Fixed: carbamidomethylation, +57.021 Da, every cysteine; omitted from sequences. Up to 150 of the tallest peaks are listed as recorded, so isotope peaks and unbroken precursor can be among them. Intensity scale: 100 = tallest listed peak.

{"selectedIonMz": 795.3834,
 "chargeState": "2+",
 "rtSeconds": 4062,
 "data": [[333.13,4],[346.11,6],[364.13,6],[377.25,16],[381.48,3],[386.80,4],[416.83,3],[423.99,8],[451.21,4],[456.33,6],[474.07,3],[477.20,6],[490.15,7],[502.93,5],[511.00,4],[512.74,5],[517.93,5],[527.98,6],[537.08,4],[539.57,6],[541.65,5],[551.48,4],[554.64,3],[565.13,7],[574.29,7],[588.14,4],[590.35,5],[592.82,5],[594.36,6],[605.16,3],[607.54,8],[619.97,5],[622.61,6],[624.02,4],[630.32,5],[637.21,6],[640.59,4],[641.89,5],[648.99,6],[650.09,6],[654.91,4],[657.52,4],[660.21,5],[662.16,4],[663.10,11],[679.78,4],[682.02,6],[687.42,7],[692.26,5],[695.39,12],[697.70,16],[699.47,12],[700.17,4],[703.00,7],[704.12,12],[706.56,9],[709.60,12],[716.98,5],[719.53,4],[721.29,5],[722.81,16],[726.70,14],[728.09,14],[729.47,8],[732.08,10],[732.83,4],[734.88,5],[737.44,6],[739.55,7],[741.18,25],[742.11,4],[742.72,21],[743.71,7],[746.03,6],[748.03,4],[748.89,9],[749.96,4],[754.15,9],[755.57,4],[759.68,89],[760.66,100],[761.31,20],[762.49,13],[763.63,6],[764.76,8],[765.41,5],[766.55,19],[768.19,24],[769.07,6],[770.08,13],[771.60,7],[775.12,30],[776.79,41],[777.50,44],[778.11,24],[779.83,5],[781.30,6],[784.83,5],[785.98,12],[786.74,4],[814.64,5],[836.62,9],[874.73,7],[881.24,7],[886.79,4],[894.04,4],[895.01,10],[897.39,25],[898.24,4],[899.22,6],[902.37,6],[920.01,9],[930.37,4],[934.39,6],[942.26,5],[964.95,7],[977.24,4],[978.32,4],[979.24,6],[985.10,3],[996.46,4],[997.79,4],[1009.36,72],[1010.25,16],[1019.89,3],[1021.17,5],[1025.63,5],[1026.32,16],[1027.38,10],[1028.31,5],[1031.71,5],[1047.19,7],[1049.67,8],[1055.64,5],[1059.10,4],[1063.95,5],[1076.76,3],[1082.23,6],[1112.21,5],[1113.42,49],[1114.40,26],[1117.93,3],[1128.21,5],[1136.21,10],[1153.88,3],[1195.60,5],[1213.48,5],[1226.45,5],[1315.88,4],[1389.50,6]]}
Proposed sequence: LSYISEEYDITEK (confident)
Calculated monoisotopic mass: 1588.7508 Da
Error: +0.9 ppm
Bonds covered: 9 of 12
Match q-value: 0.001
Order taken from the database: L1-S2, T11-K13
What each peak is: 346.11 (b3-H2O); 364.13 (b3); 377.25 (y3); 477.20 (b4); 490.15 (y4); 605.16 (y5); 695.39 (y11^2); 768.19 (y6); 769.07 (y6 isotope); 897.39 (y7); 898.24 (y7 isotope); 1009.36 (y8-NH3); 1010.25 (y8-NH3 isotope); 1026.32 (y8); 1027.38 (y8 isotope); 1113.42 (y9); 1114.40 (y9 isotope); 1213.48 (b10); 1226.45 (y10); 1389.50 (y11)

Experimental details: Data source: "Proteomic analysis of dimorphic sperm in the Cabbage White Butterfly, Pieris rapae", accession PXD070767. The specimen is from Pieris rapae rapae. The study characterizes the sperm proteome of the Cabbage White butterfly, comparing fertilizing eupyrene sperm with anucleate apyrene sperm. Sperm morphs were separated by panning from wild-caught adult males, pooled three males per biological replicate (six per morph), and analyzed label-free with technical replicates. Recorded for this sample: health: wild-caught adult male. Proteolysis was carried out with trypsin. Acquired on Orbitrap Fusion Lumos with CID. Low-resolution MS/MS; allow 0.5 m/z on fragment masses.